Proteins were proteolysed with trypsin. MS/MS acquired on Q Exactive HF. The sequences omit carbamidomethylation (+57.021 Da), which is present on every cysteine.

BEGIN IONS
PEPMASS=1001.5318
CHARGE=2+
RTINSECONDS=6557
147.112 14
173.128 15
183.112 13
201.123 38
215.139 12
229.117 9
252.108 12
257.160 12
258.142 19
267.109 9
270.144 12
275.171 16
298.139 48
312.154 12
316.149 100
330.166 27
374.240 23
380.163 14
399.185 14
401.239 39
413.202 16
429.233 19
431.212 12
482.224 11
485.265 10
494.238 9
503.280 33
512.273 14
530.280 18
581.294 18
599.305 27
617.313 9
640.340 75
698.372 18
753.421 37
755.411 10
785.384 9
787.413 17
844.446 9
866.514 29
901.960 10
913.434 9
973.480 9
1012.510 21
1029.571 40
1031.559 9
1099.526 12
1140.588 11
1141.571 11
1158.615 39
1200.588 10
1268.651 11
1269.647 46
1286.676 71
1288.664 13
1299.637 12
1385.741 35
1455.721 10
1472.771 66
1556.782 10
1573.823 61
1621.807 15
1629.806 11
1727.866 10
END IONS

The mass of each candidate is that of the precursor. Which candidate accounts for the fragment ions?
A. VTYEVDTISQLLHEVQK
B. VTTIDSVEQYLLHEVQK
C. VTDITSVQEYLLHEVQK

C, sequence VTDITSVQEYLLHEVQK. A count of matched b and y ions gives 10 for A, 16 for B and 22 for C.

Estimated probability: 0.99
Assigned peaks: 147.112 [y1], 275.171 [y2], 374.240 [y3], 503.280 [y4], 640.340 [y5], 753.421 [y6], 866.514 [y7], 1029.571 [y8], 1158.615 [y9], 1286.676 [y10], 1385.741 [y11], 1472.771 [y12], 1573.823 [y13], 787.413 [y13^2], 201.123 [b2], 316.149 [b3], 429.233 [b4], 530.280 [b5], 617.313 [b6], 844.446 [b8], 973.480 [b9], 1727.866 [b15], 257.160 [y2-18], 258.142 [y2-17], 1268.651 [y10-18], 1269.647 [y10-17], 1556.782 [y13-17], 183.112 [b2-18], 298.139 [b3-18], 512.273 [b5-18], 599.305 [b6-18], 698.372 [b7-18], 173.128 [a2], 401.239 [a4], 215.139 [internal IT], 229.117 [internal DI], 267.109 [internal HE], 312.154 [internal TDI-18], 330.166 [internal TDI], 431.212 [internal TDIT], 494.238 [internal HEVQ]